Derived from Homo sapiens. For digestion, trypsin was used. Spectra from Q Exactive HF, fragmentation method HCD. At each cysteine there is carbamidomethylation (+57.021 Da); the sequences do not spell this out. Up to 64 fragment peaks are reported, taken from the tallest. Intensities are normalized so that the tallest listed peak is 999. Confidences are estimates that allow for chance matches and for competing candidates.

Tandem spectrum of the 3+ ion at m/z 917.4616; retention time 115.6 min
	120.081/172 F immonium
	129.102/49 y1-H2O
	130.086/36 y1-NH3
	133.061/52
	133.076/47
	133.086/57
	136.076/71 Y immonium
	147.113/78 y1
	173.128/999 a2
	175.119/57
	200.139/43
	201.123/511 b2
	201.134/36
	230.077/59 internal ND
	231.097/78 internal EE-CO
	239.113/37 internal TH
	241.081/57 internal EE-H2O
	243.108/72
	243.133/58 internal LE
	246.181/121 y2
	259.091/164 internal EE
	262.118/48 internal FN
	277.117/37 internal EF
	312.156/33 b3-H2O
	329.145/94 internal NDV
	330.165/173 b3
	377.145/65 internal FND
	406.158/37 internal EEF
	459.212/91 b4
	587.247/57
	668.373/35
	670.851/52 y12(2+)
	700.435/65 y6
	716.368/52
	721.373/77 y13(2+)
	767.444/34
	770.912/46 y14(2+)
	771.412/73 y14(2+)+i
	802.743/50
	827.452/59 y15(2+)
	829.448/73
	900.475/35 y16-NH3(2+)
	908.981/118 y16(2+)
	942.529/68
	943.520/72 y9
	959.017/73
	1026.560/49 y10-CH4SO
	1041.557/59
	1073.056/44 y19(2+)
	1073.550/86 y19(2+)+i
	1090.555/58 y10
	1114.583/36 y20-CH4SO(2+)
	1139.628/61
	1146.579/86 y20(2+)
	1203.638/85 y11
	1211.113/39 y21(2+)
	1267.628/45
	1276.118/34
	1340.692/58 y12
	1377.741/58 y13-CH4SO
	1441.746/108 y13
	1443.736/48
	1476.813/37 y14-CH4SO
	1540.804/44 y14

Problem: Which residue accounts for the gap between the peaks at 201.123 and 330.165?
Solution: Peak-to-peak difference 129.042; matches glutamate (E), residue mass 129.043.

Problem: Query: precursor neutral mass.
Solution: In daltons, 2749.363, from (m/z − 1.00728) × 3.

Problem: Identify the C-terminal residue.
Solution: Lysine (K).

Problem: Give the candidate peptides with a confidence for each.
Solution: SLEEFNDVYLVTHLM(ox)GADLNNIVK (confident)